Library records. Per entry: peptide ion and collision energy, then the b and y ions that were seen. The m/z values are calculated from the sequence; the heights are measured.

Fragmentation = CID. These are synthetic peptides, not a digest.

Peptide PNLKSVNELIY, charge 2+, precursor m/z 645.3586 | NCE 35
212.103 4 b2
295.165 10 y2
325.187 9 b3
408.249 1 y3
441.738 6 b8++
453.282 9 b4
498.280 74 b9++
537.292 7 y4
554.822 100 b10++
753.425 5 b7
837.435 1 y7
882.468 7 b8
965.530 2 y8
995.552 37 b9
1078.614 2 y9
1108.636 5 b10

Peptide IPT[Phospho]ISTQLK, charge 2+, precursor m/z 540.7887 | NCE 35
211.144 5 b2
260.197 2 y2
388.255 1 y3
392.158 6 b3
435.720 14 y7++
484.247 100 y8++
489.303 4 y4
505.242 2 b4
576.335 15 y5
689.419 8 y6
870.433 6 y7
934.465 2 b8
967.486 4 y8

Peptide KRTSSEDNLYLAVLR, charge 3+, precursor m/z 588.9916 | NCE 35
175.119 4 y1
229.658 1 y4++
285.203 1 b2
286.200 1 y5++
288.203 3 y2
345.182 2 b6++
367.732 2 y6++
386.251 2 b3
387.271 6 y3
402.696 9 b7++
424.274 5 y7++
458.309 25 y4
459.717 11 b8++
473.283 4 b4
481.295 3 y8++
516.259 31 b9++
538.809 3 y9++
560.315 67 b5
571.393 100 y5
597.791 4 b10++
603.330 4 y10++
646.846 4 y11++
654.333 18 b11++
689.358 7 b6
690.362 4 y12++
734.456 35 y6
739.386 8 b13++
740.886 2 y13++
795.928 3 b14++
804.385 5 b7
818.936 5 y14++
847.540 5 y7
918.428 7 b8
961.583 3 y8
1031.512 5 b9